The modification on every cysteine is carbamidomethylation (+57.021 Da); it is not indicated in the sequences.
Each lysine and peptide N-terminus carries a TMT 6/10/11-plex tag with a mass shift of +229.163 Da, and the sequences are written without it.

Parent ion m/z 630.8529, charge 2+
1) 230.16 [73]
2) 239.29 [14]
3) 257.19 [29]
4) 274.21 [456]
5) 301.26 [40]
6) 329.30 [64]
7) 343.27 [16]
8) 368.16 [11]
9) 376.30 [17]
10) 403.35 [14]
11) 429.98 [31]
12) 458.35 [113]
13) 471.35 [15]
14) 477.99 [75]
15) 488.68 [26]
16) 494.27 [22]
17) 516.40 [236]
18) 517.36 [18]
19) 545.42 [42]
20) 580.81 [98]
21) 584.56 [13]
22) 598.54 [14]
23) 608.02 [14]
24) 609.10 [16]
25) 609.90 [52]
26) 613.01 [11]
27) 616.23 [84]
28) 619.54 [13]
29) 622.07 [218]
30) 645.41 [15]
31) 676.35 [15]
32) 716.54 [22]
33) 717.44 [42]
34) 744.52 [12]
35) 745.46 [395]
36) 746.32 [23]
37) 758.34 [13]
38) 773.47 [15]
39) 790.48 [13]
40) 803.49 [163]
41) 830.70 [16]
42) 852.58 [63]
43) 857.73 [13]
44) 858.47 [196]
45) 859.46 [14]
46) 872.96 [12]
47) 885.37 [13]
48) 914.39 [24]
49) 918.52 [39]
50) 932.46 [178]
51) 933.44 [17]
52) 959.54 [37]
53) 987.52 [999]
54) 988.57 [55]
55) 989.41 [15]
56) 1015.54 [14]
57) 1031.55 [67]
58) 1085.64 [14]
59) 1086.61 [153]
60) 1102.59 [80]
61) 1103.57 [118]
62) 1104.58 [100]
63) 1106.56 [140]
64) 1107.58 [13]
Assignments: y2-NH3 (257.19), y2 (274.21), a1 (301.26), b1 (329.30), b2 (458.35), y4 (516.40), b3 (545.42), precursor-H2O²⁺ (622.07), y6 (716.54), a5 (717.44), b5 (745.46), b5 isotope (746.32), y7 (803.49), b6 (858.47), b6 isotope (859.46), y8 (932.46), y8 isotope (933.44), a7 (959.54), b7 (987.52), b7 isotope (988.57), b8 (1086.61)
Best match: VESAEIEVR - 99%
PTMs: only the fixed ones
Molecular formula: C51[13C]4H94N13[15N]O19
Calculated monoisotopic mass: 1259.6924 Da
Mass error: -0.9 ppm
Bonds covered: 7 of 8
Observed mass: 1259.691 Da
Order not shown by the fragments: A4-E5

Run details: Material from Homo sapiens was analysed. The protease here was trypsin. Spectra were recorded on Orbitrap Fusion Lumos using CID fragmentation. Fragment m/z values are accurate only to about 0.5.